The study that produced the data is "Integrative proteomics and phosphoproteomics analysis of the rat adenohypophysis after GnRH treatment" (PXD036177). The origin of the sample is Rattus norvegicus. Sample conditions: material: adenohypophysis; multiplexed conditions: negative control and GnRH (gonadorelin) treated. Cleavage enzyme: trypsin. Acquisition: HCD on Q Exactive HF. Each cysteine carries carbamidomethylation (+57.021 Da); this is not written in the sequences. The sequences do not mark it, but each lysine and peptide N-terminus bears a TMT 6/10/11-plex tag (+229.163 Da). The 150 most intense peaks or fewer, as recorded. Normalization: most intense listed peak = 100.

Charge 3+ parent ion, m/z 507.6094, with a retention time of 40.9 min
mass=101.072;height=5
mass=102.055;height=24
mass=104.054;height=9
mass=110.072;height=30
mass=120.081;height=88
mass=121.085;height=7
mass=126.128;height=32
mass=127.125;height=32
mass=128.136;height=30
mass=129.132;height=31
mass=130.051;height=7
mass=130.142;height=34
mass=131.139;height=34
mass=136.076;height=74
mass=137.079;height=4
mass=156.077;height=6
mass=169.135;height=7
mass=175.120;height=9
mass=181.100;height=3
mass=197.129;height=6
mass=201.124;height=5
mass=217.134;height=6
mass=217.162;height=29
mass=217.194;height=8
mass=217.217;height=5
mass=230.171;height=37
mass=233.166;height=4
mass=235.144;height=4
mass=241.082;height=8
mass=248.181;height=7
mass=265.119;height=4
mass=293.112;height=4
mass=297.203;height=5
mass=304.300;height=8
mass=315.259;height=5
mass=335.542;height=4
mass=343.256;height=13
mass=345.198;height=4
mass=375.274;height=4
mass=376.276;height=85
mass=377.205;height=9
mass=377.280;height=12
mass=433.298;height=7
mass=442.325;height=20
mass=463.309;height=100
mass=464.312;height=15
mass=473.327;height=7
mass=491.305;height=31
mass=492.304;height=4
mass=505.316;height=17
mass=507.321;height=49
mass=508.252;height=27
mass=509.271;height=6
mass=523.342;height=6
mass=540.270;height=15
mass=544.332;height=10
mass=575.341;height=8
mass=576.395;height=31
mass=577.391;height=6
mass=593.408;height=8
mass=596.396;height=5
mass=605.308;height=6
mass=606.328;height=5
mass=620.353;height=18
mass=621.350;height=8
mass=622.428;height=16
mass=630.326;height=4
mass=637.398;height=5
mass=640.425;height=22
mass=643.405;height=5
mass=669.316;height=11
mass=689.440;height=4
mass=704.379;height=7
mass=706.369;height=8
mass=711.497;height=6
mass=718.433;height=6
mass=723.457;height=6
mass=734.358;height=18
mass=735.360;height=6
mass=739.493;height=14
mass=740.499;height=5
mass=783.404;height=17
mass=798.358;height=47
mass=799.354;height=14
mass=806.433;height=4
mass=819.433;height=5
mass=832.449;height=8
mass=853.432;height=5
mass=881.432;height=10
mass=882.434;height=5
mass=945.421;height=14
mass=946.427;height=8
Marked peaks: 376.276: y_1 +K; 463.309: y_2 +S; 576.395: y_3 +L; 723.457: y_4 +F; 377.205: b_1 +M[Oxidation]; 540.270: b_2 +Y; 669.316: b_3 +E; 798.358: b_4 +E; 945.421: b_5 +F; 734.358: b_4-CH4SO; 201.124: internal LS; 265.119: internal YE-CO; 293.112: internal YE; 102.055: E immonium; 104.054: M immonium; 120.081: F immonium; 136.076: Y immonium; 230.171: cleaved tag; 126.128: tag reporter; 127.125: tag reporter; 128.136: tag reporter; 129.132: tag reporter; 130.142: tag reporter; 131.139: tag reporter; 121.085: F immonium M+1; 137.079: Y immonium M+1; 377.280: y_1 M+1; 464.312: y_2 M+1; 735.360: b_4-CH4SO M+1; 946.427: b_5 M+1
Possible peptides:
- M[Oxidation]YEEFLSK | 0.99
Mods: oxidation on M1
Chemical formula: C64[13C]8H111N11[15N]2O20S
Theoretical neutral mass: 1519.7998 Da
Intensity explained: 58%
Observed mass: 1519.806 Da